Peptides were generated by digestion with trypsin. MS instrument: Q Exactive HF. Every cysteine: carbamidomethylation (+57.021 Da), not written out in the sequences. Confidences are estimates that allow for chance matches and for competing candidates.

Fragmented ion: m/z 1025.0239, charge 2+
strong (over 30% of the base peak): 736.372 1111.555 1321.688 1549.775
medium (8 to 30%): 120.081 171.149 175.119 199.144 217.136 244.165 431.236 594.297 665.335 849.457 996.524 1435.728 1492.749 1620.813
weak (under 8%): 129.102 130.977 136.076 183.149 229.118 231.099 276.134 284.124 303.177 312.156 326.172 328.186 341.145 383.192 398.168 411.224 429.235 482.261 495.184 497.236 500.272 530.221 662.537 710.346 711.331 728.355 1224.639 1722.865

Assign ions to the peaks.
Imm-F 120.08
Imm-Y 136.08
a2 171.15
y1 175.12
b2 199.14
int(VE) 229.12
int(ET) 231.10
y2 303.18
int(PLD) 326.17
b3 328.19
b4-18 411.22
b4 429.24
y3 431.24
b5-18 482.26
b5 500.27
y4 594.30
y5 665.34
b8-18 710.35
b8-17 711.33
b8 728.36
y6 736.37
y7 849.46
y8 996.52
y9 1111.56
y10 1224.64
y11 1321.69
y12 1435.73
y13 1492.75
y14 1549.78
y15 1620.81

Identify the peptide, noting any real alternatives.
* VVETAGGNPLDFIAAYQQR (prob. 99%)

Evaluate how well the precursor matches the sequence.
The computed m/z is 1025.0236; the error is therefore +0.3 ppm.

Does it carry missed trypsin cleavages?
Count: 0.